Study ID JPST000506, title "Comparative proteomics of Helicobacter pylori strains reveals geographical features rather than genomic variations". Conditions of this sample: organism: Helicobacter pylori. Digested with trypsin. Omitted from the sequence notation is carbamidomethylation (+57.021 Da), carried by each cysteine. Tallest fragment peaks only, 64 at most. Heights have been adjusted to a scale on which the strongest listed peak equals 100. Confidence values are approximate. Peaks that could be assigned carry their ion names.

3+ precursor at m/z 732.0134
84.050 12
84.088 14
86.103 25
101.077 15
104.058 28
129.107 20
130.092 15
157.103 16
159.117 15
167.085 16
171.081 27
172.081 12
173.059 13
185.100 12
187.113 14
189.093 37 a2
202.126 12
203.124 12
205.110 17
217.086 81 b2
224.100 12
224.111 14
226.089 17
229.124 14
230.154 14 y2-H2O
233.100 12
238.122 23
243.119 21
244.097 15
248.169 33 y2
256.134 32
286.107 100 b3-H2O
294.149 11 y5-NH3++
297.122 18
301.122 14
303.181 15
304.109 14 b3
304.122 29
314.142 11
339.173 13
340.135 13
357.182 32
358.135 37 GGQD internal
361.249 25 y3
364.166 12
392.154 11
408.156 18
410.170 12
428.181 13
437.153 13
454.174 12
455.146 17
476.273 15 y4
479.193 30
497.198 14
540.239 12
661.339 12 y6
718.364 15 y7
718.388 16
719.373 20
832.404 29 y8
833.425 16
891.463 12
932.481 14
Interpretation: TDSTSNGPSALTMVNGGQDLTK - probable; TDSVSDGPSALTMVNGGQDLTK via the M+1 peak - unlikely
Theoretical neutral mass: 2193.0219 Da
Error: -1.6 ppm
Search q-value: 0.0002
Species: Helicobacter pylori
Neutral mass: 2193.018 Da
Residues whose order the peaks leave open: T1-D2, T4-V14, G17-Q18, T21-K22